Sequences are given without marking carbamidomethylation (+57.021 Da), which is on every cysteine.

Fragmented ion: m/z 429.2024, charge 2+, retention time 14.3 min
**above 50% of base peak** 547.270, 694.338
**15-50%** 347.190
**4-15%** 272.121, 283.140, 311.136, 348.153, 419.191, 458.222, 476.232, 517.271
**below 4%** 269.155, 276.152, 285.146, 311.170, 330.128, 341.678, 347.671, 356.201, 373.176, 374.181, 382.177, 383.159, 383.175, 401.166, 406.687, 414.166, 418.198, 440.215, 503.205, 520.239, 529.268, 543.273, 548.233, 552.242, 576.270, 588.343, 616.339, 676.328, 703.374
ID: YFAEAEK
How sure: very high, 99%
Modifications: none
Elemental formula: C40H56N8O13
Monoisotopic mass: 856.3967 Da
Matched intensity: 85%
Bonds covered: 5 of 6
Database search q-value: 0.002
From protein: Major capsid protein (14, Q9B0A7)
Residues: 30-36
Protein's organism: Mycobacterium phage
Measured neutral mass: 856.390 Da
Specificity: one end was not made by the enzyme
Peak identities: 276.152 (y(2)), 347.190 (y(3)), 476.232 (y(4)), 547.270 (y(5)), 694.338 (y(6)), 347.671 (y(6)²⁺), 311.136 (b(2)), 382.177 (b(3)), 458.222 (y(4)-H2O), 529.268 (y(5)-H2O), 676.328 (y(6)-H2O), 283.140 (a(2)), 272.121 (int AEA), 330.128 (int EAE), 348.153 (int FAE), 401.166 (int AEAE), 419.191 (int FAEA)

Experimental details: The sample material stems from Mycobacterium phage Bxb1. The sample: material: purified phage particles; extract: SDS lysate, S-trap tryptic digest. Enzyme used for proteolysis: trypsin. Spectra from timsTOF Pro 2.